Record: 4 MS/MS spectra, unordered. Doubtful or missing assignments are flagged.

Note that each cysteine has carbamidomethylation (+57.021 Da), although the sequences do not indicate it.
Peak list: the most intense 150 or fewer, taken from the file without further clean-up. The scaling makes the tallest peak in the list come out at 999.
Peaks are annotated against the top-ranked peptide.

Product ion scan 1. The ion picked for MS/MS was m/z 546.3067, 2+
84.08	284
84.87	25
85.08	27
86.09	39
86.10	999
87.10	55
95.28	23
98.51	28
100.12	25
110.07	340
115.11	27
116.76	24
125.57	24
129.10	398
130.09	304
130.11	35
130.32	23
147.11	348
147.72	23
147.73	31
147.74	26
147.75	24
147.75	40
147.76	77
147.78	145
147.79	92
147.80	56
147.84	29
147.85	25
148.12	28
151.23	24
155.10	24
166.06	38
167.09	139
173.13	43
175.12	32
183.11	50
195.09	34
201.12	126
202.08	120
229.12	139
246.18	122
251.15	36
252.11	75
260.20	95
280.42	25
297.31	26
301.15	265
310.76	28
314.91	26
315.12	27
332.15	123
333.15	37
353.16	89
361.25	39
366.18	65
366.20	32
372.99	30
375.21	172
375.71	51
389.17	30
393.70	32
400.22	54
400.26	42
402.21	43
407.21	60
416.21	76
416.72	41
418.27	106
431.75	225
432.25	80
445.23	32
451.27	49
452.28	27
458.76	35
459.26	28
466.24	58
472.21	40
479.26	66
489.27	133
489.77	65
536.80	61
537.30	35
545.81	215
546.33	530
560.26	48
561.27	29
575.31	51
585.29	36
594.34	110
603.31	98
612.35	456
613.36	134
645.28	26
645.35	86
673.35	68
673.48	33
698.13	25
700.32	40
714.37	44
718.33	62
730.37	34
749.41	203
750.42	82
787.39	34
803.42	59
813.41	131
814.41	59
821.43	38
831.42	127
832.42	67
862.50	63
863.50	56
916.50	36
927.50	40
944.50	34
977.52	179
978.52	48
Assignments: none made
Candidate: none found
Observed mass: 1090.599 Da

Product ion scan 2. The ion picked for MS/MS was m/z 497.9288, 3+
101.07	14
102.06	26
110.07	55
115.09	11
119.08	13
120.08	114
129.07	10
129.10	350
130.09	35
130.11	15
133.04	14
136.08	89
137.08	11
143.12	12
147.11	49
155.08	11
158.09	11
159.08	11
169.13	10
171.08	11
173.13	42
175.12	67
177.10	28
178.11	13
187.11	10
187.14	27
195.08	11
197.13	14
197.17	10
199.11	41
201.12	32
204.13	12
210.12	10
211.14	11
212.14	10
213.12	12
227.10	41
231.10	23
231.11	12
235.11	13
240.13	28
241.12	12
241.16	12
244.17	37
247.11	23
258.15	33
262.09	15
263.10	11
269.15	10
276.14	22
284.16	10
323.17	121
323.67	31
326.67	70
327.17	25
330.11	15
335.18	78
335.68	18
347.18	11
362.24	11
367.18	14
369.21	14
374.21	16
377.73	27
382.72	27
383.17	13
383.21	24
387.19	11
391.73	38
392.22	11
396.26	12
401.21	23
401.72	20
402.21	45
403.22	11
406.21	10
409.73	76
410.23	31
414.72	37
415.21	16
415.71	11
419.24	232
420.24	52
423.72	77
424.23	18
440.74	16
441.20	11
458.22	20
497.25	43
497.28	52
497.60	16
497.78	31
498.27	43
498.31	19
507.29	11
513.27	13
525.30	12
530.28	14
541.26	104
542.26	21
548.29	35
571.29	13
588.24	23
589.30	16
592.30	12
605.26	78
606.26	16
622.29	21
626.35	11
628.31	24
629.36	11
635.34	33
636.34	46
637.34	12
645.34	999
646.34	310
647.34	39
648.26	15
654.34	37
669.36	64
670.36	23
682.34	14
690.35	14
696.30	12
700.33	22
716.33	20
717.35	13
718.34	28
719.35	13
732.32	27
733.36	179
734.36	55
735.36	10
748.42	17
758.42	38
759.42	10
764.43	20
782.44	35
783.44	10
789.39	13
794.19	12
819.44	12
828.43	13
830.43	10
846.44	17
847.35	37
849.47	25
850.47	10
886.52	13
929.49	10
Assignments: y1 +R at 175.12; y3 +PF at 419.24; y3++ at 210.12; y4 +E at 548.29; y5 +P at 645.34; y5++ at 323.17; y6 +I at 758.42; y7 +K at 886.52; b2 +KE at 258.15; b3 +E at 387.19; b4 +A at 458.22; b5 +M[Oxidation] at 605.26; b6 +K at 733.36; b6++ at 367.18; b7 +I at 846.44; b7++ at 423.72; y1-NH3 at 158.09; y3-NH3 at 402.21; y4-H2O at 530.28; y5-NH3 at 628.31; b2-H2O at 240.13; b2-NH3 at 241.12; b4-NH3 at 441.20; b5-CH4SO at 541.26; b5-NH3 at 588.24; b6-CH4SO at 669.36; b6-NH3 at 716.33; b7-CH4SO at 782.44; b7-H2O at 828.43; b7-H2O++ at 414.72; b7-NH3++ at 415.21; precursor+++ at 497.60; internal-PE-CO at 199.11; internal-IP at 211.14; internal-PE at 227.10; internal-M[Oxidation]K at 276.14; internal-AM[Oxidation]K at 347.18; imm(E) at 102.06; imm(F) at 120.08; y5++ iso1 at 323.67; y3-NH3 iso1 at 403.22; b7-NH3++ iso1 at 415.71; y3 iso1 at 420.24; b7++ iso1 at 424.23; b5-CH4SO iso1 at 542.26; b5 iso1 at 606.26; y5 iso1 at 646.34; y5 iso2 at 647.34; b6-CH4SO iso1 at 670.36; b6 iso1 at 734.36; b6 iso2 at 735.36; y6 iso1 at 759.42; b7-CH4SO iso1 at 783.44
Candidate: KEEAM[Oxidation]KIPEPFR at M+1
Certainty: 99%
Next best: none
Modified residues: oxidation on M5
Elemental formula: C66H107N17O20S
Observed mass: 1490.765 Da (M+1 peak)
Residues whose order the peaks leave open: K1-E2, P10-F11

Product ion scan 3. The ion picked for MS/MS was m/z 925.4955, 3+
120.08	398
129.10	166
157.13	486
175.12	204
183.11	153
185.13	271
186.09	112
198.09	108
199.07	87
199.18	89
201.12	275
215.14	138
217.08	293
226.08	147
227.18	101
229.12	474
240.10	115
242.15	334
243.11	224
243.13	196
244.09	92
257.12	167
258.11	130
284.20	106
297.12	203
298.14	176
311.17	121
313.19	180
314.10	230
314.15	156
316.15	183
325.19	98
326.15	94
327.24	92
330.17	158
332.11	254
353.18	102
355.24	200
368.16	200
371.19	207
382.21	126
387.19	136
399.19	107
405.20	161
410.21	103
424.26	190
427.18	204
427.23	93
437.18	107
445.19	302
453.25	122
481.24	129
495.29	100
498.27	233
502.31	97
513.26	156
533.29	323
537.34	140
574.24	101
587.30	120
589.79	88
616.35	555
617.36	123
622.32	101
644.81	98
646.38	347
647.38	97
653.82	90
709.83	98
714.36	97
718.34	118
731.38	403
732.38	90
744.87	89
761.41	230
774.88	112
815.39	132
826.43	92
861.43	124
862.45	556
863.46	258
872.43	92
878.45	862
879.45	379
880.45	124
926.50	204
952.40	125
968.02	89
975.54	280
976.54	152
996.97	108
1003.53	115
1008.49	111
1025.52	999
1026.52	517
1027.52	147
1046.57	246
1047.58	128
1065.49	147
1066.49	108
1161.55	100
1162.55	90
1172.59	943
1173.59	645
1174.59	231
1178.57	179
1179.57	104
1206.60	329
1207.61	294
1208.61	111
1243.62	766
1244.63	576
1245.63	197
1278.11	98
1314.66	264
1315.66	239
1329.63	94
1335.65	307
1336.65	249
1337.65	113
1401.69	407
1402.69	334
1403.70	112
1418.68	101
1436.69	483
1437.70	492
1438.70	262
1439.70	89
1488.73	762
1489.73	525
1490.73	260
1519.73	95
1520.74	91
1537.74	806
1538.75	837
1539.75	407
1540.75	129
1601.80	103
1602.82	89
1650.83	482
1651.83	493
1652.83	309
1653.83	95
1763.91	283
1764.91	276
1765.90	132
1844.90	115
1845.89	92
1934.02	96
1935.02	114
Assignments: y3 +EEK at 405.20; y4 +K at 533.29; y5 +I at 646.38; y6 +D at 761.41; y7 +T at 862.45; y8 +I at 975.54; y9 +A at 1046.57; y10 +C at 1206.60; y11 +E at 1335.65; y12 +T at 1436.69; y13 +T at 1537.74; y14 +L at 1650.83; y15 +L at 1763.91; y17 +GL at 1934.02; b2 +AL at 185.13; b3 +Q at 313.19; b4 +N at 427.23; b5 +A at 498.27; y1-H2O at 129.10; y3-H2O at 387.19; y12-H2O at 1418.68; y13-H2O at 1519.73; b4-NH3 at 410.21; b5-NH3 at 481.24; a2 at 157.13; internal-IAG at 242.15; internal-NAA at 257.12; internal-GLL at 284.20; internal-QNA at 314.15; internal-ITD at 330.17; internal-IAGL at 355.24; y5 iso1 at 647.38; y7 iso1 at 863.46; y8 iso1 at 976.54; y9 iso1 at 1047.58; y10 iso1 at 1207.61; y10 iso2 at 1208.61; y11 iso1 at 1336.65; y11 iso2 at 1337.65; y12 iso1 at 1437.70; y12 iso2 at 1438.70; y12 iso3 at 1439.70; y13-H2O iso1 at 1520.74; y13 iso1 at 1538.75; y13 iso2 at 1539.75; y13 iso3 at 1540.75; y14 iso1 at 1651.83; y14 iso2 at 1652.83; y14 iso3 at 1653.83; y15 iso1 at 1764.91; y15 iso2 at 1765.90; y17 iso1 at 1935.02
Candidate: ALQNAASIAGLLLTTECAITDIKEEK at M+1
Certainty: 99%
Next best: none
Modified residues: only the fixed ones
Elemental formula: C119H205N31O42S
Observed mass: 2773.465 Da (M+1 peak)
Residues whose order the peaks leave open: A1-L2, A6-A9, G10-L11, E24-K26

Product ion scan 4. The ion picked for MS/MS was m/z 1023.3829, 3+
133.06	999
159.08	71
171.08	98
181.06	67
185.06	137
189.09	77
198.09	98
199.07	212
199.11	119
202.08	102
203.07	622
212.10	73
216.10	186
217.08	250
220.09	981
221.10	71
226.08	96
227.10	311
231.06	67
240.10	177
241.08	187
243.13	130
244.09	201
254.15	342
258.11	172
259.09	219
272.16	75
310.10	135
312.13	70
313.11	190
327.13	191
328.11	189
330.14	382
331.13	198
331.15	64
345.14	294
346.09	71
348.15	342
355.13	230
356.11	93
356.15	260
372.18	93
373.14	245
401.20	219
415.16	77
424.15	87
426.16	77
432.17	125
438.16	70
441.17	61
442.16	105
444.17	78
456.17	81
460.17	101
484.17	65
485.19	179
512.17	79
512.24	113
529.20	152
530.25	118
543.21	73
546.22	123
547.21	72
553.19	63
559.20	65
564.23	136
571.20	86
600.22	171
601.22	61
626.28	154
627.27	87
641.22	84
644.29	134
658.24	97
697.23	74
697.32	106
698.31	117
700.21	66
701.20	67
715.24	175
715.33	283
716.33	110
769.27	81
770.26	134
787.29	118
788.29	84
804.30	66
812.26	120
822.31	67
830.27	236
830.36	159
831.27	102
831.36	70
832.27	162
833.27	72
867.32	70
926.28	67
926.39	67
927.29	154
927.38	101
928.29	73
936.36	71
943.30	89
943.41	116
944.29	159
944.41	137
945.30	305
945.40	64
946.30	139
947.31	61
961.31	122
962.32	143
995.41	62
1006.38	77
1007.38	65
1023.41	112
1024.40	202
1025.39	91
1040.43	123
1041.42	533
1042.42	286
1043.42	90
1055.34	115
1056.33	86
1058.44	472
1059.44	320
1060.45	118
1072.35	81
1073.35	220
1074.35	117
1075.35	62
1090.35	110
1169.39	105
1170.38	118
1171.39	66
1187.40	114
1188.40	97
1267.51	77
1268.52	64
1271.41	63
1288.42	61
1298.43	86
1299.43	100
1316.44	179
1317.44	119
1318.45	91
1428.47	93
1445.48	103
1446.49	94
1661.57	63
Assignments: none made
Candidate: none found
Observed mass: 3067.127 Da

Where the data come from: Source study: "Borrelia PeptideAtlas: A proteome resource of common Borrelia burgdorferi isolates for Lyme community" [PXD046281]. Source organism: Borreliella burgdorferi. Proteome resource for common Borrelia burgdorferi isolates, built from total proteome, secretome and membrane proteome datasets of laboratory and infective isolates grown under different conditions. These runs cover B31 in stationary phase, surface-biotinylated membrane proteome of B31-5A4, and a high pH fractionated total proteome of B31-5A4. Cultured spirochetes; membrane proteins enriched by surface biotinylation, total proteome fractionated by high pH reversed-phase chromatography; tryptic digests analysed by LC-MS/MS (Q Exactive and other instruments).